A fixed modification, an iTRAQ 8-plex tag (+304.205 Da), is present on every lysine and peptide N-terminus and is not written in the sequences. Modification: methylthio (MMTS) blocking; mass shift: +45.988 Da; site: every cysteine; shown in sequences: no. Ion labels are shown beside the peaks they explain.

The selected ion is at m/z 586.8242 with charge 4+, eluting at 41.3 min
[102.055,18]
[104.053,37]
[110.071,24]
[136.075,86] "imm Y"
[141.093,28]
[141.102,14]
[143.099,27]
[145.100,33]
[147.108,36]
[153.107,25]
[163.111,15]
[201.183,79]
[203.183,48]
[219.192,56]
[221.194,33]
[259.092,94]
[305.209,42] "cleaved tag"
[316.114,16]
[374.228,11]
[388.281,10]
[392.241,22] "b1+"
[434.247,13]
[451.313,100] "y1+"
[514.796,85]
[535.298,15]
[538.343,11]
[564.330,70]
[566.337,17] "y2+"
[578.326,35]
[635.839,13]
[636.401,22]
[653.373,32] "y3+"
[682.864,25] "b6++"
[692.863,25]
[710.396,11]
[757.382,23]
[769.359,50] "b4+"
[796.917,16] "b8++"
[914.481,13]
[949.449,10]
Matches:
1. SFDDYKLDVSDK 99%
Molecular formula: C84[13C]21H166N23[15N]3O33; Monoisotopic mass: 2343.2726 Da; Mass error: -2.1 ppm; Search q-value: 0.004; Protein match: Tissue-type plasminogen activator (Plat, A0A0V1JRY1); Location: 326-337; Measured neutral mass: 2343.268 Da

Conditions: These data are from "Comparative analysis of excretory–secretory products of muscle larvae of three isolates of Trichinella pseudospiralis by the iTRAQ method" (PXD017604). Derived from Trichinella pseudospiralis. Recorded for this sample: material: excretory-secretory products of muscle larvae; time: muscle larva stage; isolates mixed: USA, Australia, Russia (2 channels each). The proteins underwent trypsin digestion. Analysis was carried out on Q Exactive.